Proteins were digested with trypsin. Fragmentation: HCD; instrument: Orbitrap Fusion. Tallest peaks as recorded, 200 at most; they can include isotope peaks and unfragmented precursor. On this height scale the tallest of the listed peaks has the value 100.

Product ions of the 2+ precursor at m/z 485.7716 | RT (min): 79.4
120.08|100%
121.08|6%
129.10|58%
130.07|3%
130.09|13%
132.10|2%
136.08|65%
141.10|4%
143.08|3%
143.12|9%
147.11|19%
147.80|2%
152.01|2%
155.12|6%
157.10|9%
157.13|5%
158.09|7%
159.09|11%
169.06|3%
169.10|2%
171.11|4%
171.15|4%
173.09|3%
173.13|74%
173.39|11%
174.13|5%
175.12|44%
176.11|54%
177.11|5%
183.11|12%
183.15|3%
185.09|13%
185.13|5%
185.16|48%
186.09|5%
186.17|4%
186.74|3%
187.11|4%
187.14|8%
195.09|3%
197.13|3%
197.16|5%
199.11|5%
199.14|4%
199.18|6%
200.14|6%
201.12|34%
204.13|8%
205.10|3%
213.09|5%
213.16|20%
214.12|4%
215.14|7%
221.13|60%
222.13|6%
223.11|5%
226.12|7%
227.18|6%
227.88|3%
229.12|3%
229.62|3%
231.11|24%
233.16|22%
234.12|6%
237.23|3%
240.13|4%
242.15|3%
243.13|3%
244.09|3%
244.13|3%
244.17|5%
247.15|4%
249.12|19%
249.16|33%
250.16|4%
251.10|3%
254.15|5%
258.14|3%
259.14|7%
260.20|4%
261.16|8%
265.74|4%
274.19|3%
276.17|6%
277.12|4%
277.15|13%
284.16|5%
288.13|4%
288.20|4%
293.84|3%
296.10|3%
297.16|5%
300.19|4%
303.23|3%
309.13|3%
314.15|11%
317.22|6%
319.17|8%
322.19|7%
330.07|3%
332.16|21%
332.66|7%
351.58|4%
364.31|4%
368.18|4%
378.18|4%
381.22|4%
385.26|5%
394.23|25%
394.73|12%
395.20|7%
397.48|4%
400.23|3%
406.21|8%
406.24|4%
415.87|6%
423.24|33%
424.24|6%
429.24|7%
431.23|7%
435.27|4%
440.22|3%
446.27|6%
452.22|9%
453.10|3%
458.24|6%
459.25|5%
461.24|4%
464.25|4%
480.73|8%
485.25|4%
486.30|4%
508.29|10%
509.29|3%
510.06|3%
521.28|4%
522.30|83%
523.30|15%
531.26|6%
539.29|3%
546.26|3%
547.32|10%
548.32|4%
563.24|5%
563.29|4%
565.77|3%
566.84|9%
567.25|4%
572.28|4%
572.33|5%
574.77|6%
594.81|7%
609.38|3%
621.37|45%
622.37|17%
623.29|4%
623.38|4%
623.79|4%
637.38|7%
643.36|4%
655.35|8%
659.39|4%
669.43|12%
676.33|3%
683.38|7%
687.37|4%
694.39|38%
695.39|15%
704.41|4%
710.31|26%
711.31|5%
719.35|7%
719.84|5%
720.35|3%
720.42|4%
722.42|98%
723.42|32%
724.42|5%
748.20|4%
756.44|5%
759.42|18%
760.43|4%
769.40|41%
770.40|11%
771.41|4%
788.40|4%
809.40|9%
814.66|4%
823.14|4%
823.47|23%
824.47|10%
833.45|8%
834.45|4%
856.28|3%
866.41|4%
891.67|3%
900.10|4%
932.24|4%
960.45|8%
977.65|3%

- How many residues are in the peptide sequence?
  Residues: 8.

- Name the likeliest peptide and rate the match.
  {"FTTVVFTR": "99%"}

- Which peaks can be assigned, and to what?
  120.08 imm F, 121.08 imm F+i, 158.09 y1-NH3, 175.12 y1, 221.13 a2, 222.13 a2+i, 231.11 b2-H2O, 249.12 b2, 259.14 y2-NH3, 276.17 y2, 300.19 int TVV, 332.16 b3-H2O, 406.21 y3-NH3, 423.24 y3, 424.24 y3+i, 431.23 b4-H2O, 522.30 y4, 523.30 y4+i, 621.37 y5, 622.37 y5+i, 623.38 y5+2i, 704.41 y6-H2O, 722.42 y6, 723.42 y6+i, 724.42 y6+2i, 823.47 y7, 824.47 y7+i

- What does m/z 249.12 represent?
  m/z 249.12: b2, the first 2 residues (FT), charge 1+.